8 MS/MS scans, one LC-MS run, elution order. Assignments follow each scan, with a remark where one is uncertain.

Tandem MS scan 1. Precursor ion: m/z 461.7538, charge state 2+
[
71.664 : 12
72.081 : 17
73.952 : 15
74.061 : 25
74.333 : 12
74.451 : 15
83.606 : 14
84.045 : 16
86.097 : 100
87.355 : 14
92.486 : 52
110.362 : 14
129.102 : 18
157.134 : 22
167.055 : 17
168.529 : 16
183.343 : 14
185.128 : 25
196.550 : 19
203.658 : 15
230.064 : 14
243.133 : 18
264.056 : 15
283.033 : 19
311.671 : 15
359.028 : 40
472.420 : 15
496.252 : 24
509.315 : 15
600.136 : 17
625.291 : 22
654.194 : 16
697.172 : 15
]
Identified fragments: 86.10 imm L/I | 74.06 imm T | 185.13 b2 | 496.25 y4 | 157.13 a2 | 625.29 y5 | 84.05 imm E-18
Top candidate: LAIETGYR (confidence 90%)
Modifications: none | Chemical formula: C41H67N11O13 | Protein match: NADP-dependent oxidoreductase domain-containing protein (LOC115595426, A0A671V8K8) | Residues: 43-50

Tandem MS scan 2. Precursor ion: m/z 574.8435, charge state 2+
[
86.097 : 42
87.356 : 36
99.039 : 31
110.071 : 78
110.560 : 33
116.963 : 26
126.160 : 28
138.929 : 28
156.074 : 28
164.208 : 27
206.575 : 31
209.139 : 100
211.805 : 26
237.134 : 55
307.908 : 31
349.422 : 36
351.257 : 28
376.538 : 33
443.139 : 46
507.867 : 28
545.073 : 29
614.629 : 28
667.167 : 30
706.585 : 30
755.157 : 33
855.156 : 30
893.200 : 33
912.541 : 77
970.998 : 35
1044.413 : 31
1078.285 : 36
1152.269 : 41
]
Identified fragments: 209.14 a2 | 110.07 imm H | 912.54 y8 | 237.13 b2 | 86.10 imm L/I
Top candidate: HVPALLLETR (confidence 60%); else something else (confidence 40%)

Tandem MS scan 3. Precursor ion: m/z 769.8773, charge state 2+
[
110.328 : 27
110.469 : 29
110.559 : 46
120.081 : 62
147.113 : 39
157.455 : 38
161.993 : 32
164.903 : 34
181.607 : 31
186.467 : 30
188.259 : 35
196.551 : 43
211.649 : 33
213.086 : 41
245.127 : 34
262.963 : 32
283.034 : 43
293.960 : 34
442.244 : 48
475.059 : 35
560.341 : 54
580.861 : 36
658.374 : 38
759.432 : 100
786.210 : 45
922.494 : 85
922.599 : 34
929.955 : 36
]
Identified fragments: 759.43 y8 | 922.49 y9 | 120.08 imm F | 560.34 y6 | 147.11 y1 | 245.13 b2
Top candidate: FPDEQYAQAGATIK (confidence 90%)
Modifications: none | Chemical formula: C69H103N17O23 | Protein match: NAD(P) transhydrogenase, mitochondrial (NNT, A0A671Y162) | Residues: 102-115

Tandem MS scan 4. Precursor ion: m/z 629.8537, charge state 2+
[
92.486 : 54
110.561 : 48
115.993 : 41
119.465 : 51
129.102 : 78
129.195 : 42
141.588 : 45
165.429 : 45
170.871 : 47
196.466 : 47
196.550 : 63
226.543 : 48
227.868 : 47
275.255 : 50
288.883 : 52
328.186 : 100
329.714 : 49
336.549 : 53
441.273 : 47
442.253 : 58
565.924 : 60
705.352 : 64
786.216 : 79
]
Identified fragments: 328.19 b3 | 705.35 y7 | 441.27 b4
Top candidate: VIDLITSASPSR (confidence 90%)
Modifications: none | Chemical formula: C54H95N15O19 | Protein match: Golgi reassembly-stacking protein 1-like (LOC115570424, A0A671XN89) | Residues: 344-355

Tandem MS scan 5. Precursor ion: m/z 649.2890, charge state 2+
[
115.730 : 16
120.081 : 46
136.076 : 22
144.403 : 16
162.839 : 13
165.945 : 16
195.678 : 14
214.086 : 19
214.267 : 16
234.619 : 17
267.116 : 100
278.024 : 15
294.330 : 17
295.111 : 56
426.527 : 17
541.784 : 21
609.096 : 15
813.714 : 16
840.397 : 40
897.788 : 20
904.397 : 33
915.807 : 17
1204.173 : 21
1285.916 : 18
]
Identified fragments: 267.12 a2 | 295.11 b2 | 840.40 y7-64 | 904.40 y7 | 136.08 imm Y
Top candidate: MYVPDSM(ox)WPR (confidence 60%); else something else (confidence 40%)

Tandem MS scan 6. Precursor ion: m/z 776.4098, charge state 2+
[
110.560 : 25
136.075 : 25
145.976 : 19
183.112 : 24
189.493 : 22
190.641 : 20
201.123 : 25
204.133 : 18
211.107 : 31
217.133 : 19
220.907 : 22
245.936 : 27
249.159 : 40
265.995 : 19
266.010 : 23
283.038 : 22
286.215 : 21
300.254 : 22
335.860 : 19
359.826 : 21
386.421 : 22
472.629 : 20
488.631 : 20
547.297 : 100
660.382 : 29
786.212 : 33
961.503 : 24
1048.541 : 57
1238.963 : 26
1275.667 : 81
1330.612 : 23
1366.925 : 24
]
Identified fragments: 547.30 y4 | 1275.67 y12 | 1048.54 y9 | 249.16 a2 | 660.38 y5 | 136.08 imm Y | 961.50 y8
Top candidate: YIGGLSTAEIPQFR (confidence 90%)
Modifications: none | Chemical formula: C71H110N18O21 | Protein match: Dihydropyrimidine dehydrogenase [NADP(+)] (DPYD, A0A671UTQ1) | Residues: 219-232

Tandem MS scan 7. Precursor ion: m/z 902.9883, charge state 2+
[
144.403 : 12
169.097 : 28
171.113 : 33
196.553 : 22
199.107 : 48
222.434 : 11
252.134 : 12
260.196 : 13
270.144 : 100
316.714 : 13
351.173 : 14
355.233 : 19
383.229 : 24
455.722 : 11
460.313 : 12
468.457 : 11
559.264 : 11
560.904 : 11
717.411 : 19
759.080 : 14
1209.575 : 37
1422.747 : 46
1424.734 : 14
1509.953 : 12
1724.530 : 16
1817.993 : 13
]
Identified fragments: 270.14 b3 | 199.11 b2 | 1422.75 y12 | 171.11 a2 | 169.10 internal PA | 383.23 b4 | 355.23 a4 | 717.41 y6 | 260.20 y2 | 460.31 y4 | 252.13 b3-18
Top candidate: TPAISDLNLYEQTVLK (confidence 90%)
Modifications: none | Chemical formula: C81H133N19O27 | Protein match: Vitellogenin domain-containing protein (apobb.1, A0A671W882) | Residues: 2977-2992

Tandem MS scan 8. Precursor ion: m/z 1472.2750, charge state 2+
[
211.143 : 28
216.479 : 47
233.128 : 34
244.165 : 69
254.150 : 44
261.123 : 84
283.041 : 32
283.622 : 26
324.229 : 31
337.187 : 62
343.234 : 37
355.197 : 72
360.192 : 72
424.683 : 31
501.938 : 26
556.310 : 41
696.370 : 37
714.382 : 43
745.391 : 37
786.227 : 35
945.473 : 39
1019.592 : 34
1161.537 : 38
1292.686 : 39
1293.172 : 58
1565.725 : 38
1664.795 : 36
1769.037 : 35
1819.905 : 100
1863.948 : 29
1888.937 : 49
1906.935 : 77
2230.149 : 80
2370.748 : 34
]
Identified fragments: 1819.91 y15 | 261.12 b2 | 2230.15 y19 | 1906.94 y16 | 360.19 b3 | 355.20 internal PVGT | 244.17 y2 | 1888.94 y16-18 | 254.15 internal PVG | 714.38 b7 | 556.31 b5 | 1292.69 y23^2 | 945.47 y16-17^2 | 343.23 y3 | 745.39 y6 | 696.37 b7-18 | 233.13 a2 | 1019.59 b10-18 | 324.23 internal PLI | 211.14 internal PL
Top candidate: YPVPVGTPLISPLVQWDHAQTWDVPK (confidence 90%)
Modifications: none | Chemical formula: C140H207N33O37 | Protein match: Fatty acid synthase (FASN, A0A671VFH0) | Residues: 821-846

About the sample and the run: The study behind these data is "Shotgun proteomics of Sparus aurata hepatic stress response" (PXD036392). The sample was taken from Sparus aurata. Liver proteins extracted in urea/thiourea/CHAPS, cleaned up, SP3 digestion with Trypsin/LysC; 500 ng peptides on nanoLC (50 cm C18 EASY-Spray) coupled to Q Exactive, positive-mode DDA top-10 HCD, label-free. Proteins were proteolysed with trypsin. The peptides were measured on Q Exactive.